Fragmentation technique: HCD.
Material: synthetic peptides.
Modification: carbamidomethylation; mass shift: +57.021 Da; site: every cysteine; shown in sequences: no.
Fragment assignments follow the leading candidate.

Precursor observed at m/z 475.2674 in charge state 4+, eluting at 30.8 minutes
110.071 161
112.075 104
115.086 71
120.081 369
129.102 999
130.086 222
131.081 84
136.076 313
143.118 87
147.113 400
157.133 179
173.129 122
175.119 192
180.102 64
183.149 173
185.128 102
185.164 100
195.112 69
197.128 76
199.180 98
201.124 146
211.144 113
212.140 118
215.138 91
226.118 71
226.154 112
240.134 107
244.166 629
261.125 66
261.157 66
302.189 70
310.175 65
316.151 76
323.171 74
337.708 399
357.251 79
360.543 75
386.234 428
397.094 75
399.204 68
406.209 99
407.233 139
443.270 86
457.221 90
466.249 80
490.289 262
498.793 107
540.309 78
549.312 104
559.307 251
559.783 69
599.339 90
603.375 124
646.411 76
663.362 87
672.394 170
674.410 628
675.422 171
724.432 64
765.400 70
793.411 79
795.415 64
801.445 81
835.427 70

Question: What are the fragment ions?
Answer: 147.113 -> y1; 244.166 -> y2; 357.251 -> y3; 559.307 -> y5; 672.394 -> y6; 801.445 -> y7; 490.289 -> b4; 603.375 -> b5; 302.189 -> b5(2+); 674.410 -> b6; 337.708 -> b6(2+); 386.234 -> b7(2+); 498.793 -> b9(2+); 549.312 -> b10(2+); 129.102 -> y1-18; 130.086 -> y1-17; 226.154 -> y2-18; 120.081 -> b2-17(2+); 540.309 -> b10-18(2+); 646.411 -> a6; 157.133 -> int(IA-28); 173.129 -> int(IS-28); 183.149 -> int(IP-28); 185.128 -> int(IA); 195.112 -> int(PP); 201.124 -> int(IS); 211.144 -> int(IP); 226.118 -> int(PQ); 316.151 -> int(ISD); 323.171 -> int(PPQ); 110.071 -> imm(H)

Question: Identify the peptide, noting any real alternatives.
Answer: VRPHIAPPQTEISDIPK - 99%

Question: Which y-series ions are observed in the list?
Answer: y1, y2, y3, y5, y6 and y7.

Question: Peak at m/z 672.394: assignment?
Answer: mz=672.394; ion=y6; description=the last 6 residues (ISDIPK), charge 1+

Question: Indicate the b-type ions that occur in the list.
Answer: b4, b5, b6, b7, b9 and b10.